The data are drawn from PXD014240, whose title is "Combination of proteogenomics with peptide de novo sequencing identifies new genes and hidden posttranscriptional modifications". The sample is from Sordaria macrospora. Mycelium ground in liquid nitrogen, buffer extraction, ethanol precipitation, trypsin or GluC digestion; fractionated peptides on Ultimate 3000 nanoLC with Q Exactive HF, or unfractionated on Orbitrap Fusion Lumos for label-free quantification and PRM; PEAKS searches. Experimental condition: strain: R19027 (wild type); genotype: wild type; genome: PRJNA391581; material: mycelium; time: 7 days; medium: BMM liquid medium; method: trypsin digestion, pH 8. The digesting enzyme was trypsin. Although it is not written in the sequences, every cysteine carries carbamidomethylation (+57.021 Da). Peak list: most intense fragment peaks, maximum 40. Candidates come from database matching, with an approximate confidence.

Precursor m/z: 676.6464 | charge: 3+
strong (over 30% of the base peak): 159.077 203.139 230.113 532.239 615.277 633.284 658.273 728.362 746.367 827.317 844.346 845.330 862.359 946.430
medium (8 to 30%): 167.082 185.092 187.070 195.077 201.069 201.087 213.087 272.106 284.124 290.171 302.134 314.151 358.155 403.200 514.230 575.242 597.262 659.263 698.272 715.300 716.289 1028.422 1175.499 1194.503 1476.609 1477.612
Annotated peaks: 203.139 -> y2 +AL, 290.171 -> y3 +S, 230.113 -> b2 +TQ, 575.242 -> b6, 862.359 -> b9 +TGE, 403.200 -> y4-H2O, 213.087 -> b2-NH3, 658.273 -> b7-H2O, 659.263 -> b7-NH3, 715.300 -> b8-H2O, 716.289 -> b8-NH3, 844.346 -> b9-H2O, 845.330 -> b9-NH3, 1028.422 -> b11-H2O, 1175.499 -> b12-H2O, 1477.612 -> b15-NH3, 159.077 -> TG internal, 167.082 -> PS-H2O internal, 185.092 -> PS internal, 187.070 -> GE internal, 201.087 -> AE internal, 284.124 -> GEP internal, 302.134 -> AET internal, 532.239 -> PSFAE internal, 633.284 -> PSFAET internal
Peptide candidates:
1. TQGSSNTGEPSFAETIMSAL, probability 90%
PTMs: none
Calculated monoisotopic mass: 2026.9154 Da
Mass error: +1.0 ppm
Intensity explained: 65%
Cleavages seen: 5 of 19
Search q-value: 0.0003
From protein: Uncharacterized protein (SMACR_06292, A0A8S8ZWH9)
Position in protein: 8-27